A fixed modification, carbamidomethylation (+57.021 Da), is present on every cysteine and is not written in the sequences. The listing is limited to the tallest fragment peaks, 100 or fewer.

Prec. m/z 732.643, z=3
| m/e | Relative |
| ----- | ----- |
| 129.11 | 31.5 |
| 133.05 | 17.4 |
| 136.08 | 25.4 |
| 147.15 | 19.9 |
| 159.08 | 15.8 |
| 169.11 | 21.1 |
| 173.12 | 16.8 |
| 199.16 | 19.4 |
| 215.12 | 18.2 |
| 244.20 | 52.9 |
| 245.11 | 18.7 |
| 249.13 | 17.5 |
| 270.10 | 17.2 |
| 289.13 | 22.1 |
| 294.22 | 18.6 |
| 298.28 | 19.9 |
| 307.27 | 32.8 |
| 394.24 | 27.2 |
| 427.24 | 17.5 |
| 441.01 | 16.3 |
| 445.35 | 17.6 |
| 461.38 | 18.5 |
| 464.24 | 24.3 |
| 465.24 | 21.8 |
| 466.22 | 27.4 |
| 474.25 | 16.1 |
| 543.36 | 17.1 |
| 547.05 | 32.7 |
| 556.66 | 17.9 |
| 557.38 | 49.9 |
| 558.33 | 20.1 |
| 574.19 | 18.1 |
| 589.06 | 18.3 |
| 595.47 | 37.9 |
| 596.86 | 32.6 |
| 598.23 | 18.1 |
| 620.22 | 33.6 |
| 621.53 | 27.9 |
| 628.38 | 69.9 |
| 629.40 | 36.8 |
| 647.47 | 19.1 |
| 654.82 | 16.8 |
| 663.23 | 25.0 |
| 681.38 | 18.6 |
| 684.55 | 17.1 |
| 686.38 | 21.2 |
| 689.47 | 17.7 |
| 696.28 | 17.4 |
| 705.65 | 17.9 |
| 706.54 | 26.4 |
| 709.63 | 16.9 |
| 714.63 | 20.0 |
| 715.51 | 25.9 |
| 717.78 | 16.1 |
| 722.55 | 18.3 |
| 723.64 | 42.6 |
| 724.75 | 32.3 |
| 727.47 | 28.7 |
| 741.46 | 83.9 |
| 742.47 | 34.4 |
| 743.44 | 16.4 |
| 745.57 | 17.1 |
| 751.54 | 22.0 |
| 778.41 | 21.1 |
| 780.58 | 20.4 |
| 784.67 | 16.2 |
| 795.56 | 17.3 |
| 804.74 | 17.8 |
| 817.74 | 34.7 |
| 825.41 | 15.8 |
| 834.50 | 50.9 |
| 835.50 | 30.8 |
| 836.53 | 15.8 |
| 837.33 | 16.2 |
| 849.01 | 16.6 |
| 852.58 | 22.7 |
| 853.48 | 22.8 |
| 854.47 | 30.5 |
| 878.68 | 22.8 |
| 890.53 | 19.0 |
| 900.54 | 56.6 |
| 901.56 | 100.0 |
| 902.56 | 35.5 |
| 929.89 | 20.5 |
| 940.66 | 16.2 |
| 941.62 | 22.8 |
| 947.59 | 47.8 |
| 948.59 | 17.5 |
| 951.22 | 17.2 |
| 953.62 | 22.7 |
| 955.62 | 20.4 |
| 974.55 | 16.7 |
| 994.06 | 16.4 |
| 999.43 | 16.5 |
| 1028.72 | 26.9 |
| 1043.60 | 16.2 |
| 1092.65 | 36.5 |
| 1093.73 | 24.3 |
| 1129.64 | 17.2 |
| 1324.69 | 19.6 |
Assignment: ESLDM(+15.99)EGCTDTSILAYSCK (confident, 99%)
Formula: C88H142N22O37S3
Monoisotopic mass: 2194.9068 Da
Bond coverage: 10 of 18
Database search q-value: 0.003
Protein: Delta-aminolevulinic acid dehydratase (PBGS, S8F7E9)
Residues: 497-515
Species: Toxoplasma gondii
Assigned peaks: y1 (147.15) | y2 (307.27) | y3 (394.24) | y4 (557.38) | y5 (628.38) | y6 (741.46) | y7 (854.47) | y8 (941.62) | b4 (445.35) | b7 (778.41) | y1-H2O (129.11) | b2-H2O (199.16) | b4-H2O (427.24) | Y immonium (136.08) | y4 13C (558.33) | y5 13C (629.40) | y6 13C (742.47)

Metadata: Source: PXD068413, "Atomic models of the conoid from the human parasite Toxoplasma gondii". The sample originates from Toxoplasma gondii. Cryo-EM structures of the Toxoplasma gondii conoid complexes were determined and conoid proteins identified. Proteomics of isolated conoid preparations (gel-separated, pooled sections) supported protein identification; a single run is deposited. Digested with trypsin. Spectrometer: Orbitrap Eclipse. The fragment scans are low resolution (about ±0.5 m/z).